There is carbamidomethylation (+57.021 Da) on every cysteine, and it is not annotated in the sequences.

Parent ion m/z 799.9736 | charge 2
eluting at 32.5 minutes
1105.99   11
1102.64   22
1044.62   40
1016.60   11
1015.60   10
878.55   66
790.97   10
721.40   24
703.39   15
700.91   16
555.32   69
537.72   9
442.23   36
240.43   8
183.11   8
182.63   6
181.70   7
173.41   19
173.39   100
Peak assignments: 555.32 y5 | 878.55 y8 +PLL | 1015.60 y9 +H | 1102.64 y10 +S | 700.91 y13(2+) +GQL | 721.40 b7 | 1044.62 b10 +PLL | 703.39 b7-18 | 790.97 prec-18(2+) | 1016.60 y9 13C
Possible sequences:
- VVGQLSHPLLPPSVR (probable)
Modified residues: none | Molecular formula: C73H123N21O19 | Calculated monoisotopic mass: 1597.9304 Da | Error: +1.4 ppm | Intensity explained: 58% | Protein's organism: Ferrimicrobium acidiphilum | Measured neutral mass: 1597.933 Da | Residues the ladder does not order: G3-L5, P8-L10, P11-R15

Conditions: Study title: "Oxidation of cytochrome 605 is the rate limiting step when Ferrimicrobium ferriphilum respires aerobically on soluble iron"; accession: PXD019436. Source species: Ferrimicrobium acidiphilum DSM 19497. Sample conditions: run type: fraction series; strain: DSM 19497; material: cells; fraction: basic reverse phase fraction 03. Proteolysis was carried out with trypsin. Spectra were acquired by HCD fragmentation; the instrument was Orbitrap Fusion.